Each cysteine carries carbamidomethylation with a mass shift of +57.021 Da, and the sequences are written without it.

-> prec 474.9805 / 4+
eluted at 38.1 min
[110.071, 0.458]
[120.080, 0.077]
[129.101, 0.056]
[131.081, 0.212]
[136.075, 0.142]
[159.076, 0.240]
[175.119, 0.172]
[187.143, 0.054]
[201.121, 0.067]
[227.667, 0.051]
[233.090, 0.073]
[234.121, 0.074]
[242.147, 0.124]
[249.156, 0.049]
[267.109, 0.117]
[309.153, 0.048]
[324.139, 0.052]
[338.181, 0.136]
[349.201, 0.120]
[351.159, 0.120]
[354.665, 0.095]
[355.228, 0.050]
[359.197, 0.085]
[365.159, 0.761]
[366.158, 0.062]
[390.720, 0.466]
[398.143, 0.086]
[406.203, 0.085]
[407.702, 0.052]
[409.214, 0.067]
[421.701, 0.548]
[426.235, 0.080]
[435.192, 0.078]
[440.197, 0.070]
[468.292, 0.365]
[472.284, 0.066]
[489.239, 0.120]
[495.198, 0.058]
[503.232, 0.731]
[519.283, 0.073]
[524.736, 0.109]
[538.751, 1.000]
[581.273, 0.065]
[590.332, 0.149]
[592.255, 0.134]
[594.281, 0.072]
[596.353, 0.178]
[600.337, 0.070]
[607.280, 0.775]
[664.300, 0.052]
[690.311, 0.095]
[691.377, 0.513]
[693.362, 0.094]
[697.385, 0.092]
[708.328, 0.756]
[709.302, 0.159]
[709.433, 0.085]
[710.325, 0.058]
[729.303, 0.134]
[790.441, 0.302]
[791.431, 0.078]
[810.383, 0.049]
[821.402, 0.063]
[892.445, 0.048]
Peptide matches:
- HEMPPHIYAITDT[Dehydrated]AYR - 0.50
- HEMPPHIYAITD[Dehydrated]TAYR - 0.40
Marked peaks for the first candidate:
538.751  b9^2
607.280  y5
365.159  b6^2
708.328  y6
503.232  b8^2
421.701  b7^2
110.071  Imm-H
175.119  y1
136.075  Imm-Y
338.181  y2
729.303  b6
592.255  b5
267.109  b2
354.665  y6^2
690.311  y6-18
398.143  b3
409.214  y3
821.402  y7
495.198  b4
892.445  y8

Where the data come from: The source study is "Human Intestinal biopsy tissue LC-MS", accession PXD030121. The sample under study is from Homo sapiens. Protease: trypsin. The instrument in this experiment was Orbitrap Exploris 480; ions were fragmented by HCD.